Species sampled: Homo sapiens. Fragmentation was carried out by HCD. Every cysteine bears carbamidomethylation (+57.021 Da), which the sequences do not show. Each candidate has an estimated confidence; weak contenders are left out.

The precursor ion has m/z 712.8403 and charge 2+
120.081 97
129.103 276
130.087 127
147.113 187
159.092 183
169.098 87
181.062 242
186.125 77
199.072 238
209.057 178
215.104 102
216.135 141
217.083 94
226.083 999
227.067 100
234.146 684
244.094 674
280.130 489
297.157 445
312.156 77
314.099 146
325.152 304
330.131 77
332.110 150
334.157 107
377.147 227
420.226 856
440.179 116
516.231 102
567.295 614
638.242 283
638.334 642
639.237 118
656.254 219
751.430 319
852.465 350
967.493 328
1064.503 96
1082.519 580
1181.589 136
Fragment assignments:
226.083	b2-H2O
420.226	y3
234.146	y2
244.094	b2
638.334	y5
567.295	y4
1082.519	y9
852.465	y7
967.493	y8
325.152	b3-H2O
129.103	y1-H2O
199.072	internal DT-H2O
656.254	b6-H2O
147.113	y1
159.092	immonium W
332.110	internal DDT
314.099	internal DDT-H2O
216.135	y2-H2O
1181.589	y10
130.087	y1-NH3
440.179	b4-H2O
334.157	internal FW
215.104	internal VD
227.067	b2-NH3
120.081	immonium F
1064.503	y9-H2O
217.083	internal DT
330.131	internal VDD
Assignment: Q(+0.98)NVDDTLAFWSK (confidence 85%); or QN(+0.98)VDDTLAFWSK (confidence 15%)
The site of the modification is ambiguous.
Modified residues: deamidation on Q1 | Calculated mass: 1423.6620 Da | Share of listed intensity explained: 77% | Protein: Vitamin K-dependent protein C (PROC, P04070) | Species: Homo sapiens | Neutral mass: 1423.666 Da | Residues whose order the peaks leave open: Q1-N2, T6-L7